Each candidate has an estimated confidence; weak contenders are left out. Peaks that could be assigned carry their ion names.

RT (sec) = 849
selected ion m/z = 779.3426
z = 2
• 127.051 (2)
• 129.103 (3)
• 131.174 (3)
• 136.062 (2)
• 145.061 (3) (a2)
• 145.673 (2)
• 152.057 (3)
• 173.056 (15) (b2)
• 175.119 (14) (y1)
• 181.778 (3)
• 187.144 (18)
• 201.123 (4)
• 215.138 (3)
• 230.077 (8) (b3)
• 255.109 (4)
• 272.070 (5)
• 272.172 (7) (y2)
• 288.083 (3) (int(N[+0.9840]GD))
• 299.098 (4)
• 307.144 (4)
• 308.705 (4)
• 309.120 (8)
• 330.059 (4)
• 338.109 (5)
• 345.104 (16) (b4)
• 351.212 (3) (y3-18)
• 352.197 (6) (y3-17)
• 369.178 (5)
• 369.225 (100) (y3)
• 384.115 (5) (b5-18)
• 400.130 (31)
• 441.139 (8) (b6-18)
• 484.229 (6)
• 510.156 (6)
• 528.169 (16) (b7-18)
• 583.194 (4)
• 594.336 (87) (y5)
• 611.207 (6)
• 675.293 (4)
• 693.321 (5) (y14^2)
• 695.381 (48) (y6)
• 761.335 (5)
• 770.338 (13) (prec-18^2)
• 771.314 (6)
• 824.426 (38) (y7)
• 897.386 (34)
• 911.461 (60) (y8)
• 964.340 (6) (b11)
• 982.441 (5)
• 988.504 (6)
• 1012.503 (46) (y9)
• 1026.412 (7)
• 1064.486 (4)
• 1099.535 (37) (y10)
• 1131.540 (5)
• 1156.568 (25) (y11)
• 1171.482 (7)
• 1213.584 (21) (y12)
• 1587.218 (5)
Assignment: GN[+0.9840]GDGGSTSETPQPPR (confident)
Mods: deamidation on N2 | Molecular formula: C61H96N20O28 | Theoretical neutral mass: 1556.6703 Da | Mass error: +0.2 ppm | Protein: Mortality factor 4-like protein 1 (MORF4L1, Q9UBU8) | Protein positions: 158-173 | Protein's organism: Homo sapiens | Measured neutral mass: 1556.671 Da | Order not fixed by the main ion series: G1-N2, P12-Q13

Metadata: The sample under study is from Homo sapiens. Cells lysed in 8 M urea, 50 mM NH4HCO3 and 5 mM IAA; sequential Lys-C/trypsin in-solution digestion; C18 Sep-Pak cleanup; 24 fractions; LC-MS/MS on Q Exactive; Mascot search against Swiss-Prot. Conditions of this sample: run type: fraction series; strain: Hep3B; material: cells; health: hepatocellular carcinoma; method: Q Exactive, data-dependent LC-MS/MS; fraction: fraction 13. The fragmentation method was HCD.